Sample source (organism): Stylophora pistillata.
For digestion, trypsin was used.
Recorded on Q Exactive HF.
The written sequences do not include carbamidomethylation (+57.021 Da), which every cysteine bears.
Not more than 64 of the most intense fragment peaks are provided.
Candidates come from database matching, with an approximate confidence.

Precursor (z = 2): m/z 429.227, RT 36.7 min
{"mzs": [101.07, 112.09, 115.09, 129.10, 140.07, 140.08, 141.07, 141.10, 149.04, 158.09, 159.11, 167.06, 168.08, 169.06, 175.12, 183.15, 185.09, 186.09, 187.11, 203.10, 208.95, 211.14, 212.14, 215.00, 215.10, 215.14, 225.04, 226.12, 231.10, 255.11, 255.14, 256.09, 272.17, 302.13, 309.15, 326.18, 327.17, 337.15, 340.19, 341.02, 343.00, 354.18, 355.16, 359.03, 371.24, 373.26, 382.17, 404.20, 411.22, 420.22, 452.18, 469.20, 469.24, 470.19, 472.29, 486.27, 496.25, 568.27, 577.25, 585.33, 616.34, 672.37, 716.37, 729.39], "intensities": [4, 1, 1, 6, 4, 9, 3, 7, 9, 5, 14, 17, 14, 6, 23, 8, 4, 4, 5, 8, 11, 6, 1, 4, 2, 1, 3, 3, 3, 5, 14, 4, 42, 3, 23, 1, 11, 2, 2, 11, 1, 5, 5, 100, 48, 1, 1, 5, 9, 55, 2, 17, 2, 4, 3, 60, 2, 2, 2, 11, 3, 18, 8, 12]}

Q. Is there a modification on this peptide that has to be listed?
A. Modifications to report: none.

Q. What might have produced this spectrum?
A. QGSVDVPR, 99%

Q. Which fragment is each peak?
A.
* 486.27 = y4+
* 420.22 = precursor-H2O++
* 371.24 = y3+
* 272.17 = y2+
* 175.12 = y1+
* 672.37 = y6+
* 469.20 = b5-H2O+
* 159.11 = int. SV-CO
* 168.08 = b2-H2O+
* 255.14 = y2-NH3+
* 729.39 = y7+
* 585.33 = y5+
* 169.06 = b2-NH3+
* 187.11 = int. SV
* 355.16 = b4-NH3+
* 354.18 = b4-H2O+
* 158.09 = a2+
* 255.11 = b3-H2O+
* 470.19 = b5-NH3+
* 101.07 = a1+
* 256.09 = b3-NH3+
* 186.09 = b2+
* 302.13 = int. SVD
* 469.24 = y4-NH3+
* 568.27 = b6-H2O+
* 215.10 = int. VD
* 112.09 = imm. R-NH3

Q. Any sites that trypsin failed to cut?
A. No missed sites.

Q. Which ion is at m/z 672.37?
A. m/z 672.37 = y6+; the last 6 residues (SVDVPR), charge 1+.

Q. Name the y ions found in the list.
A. y1, y2, y3, y4, y5, y6 and y7.